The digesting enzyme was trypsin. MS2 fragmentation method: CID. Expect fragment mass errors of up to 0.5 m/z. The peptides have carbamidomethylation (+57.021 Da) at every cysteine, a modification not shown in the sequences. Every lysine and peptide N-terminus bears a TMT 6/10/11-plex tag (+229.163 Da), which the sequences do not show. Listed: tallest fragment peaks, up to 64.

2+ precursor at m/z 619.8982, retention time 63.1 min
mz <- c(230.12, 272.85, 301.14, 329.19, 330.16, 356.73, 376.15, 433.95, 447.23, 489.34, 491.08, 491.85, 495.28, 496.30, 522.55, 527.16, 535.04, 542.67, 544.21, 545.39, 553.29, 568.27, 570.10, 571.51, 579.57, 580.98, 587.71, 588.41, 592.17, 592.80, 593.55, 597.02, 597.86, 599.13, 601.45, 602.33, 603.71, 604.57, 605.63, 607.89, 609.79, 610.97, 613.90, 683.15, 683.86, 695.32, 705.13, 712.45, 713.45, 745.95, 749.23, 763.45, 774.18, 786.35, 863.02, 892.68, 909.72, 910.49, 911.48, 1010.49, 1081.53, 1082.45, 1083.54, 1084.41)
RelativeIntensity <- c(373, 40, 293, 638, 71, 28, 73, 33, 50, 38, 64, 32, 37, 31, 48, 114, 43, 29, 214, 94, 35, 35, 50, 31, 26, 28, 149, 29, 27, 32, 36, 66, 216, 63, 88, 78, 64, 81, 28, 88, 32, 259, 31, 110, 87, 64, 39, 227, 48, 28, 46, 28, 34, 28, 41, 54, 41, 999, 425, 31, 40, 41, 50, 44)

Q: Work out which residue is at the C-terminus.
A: Residue: lysine (K).

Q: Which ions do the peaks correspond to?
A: 376.15 [y1], 447.23 [y2], 544.21 [y3], 712.45 [y5], 910.49 [y7], 329.19 [b1], 527.16 [b3], 301.14 [a1], 610.97 [parent-H2O++], 545.39 [y3 isotope], 713.45 [y5 isotope], 911.48 [y7 isotope]

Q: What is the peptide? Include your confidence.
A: VPTPAPAK, 90%

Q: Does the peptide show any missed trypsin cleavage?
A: There are none.

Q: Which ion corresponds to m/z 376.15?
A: m/z 376.15, ion y1, the last residue (K), charge 1+.

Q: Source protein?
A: Phospholipid phosphatase-related protein type 3 (Plppr3, Q7TPB0, Mus musculus), residues 291 to 298.

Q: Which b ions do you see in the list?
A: b1 and b3.